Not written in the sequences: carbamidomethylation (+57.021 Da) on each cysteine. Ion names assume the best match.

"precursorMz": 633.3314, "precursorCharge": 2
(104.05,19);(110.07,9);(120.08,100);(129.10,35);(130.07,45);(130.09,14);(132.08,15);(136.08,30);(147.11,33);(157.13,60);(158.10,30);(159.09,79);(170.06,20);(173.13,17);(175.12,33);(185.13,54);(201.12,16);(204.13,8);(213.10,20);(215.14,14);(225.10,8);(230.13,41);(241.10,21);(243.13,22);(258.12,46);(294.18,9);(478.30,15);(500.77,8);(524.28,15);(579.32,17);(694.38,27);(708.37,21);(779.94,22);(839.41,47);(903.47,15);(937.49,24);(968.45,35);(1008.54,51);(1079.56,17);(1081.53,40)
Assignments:
- y1, 147.11
- y2, 294.18
- y4, 478.30
- y6, 694.38
- y9, 937.49
- y10, 1008.54
- b2, 258.12
- y1-H2O, 129.10
- y1-NH3, 130.09
- a2, 230.13
- immonium F, 120.08
- immonium W, 159.09
Peptide matches:
1. WAAGSVTDLAFK | 99%
Chemical formula: C59H88N14O17
Calculated monoisotopic mass: 1264.6452 Da
Precursor error: +2.4 ppm
Share of listed intensity explained: 41%
Bonds covered: 6 of 11
Protein's organism: Homo sapiens
Measured neutral mass: 1264.648 Da

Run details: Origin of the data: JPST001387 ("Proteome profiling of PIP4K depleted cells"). The sample is from Homo sapiens. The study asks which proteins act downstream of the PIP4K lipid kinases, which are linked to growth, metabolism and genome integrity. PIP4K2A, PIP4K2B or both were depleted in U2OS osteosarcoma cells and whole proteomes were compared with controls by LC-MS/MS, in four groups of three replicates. Sample details: strain: U2OS; material: cells. Enzyme: trypsin. MS used: Q Exactive.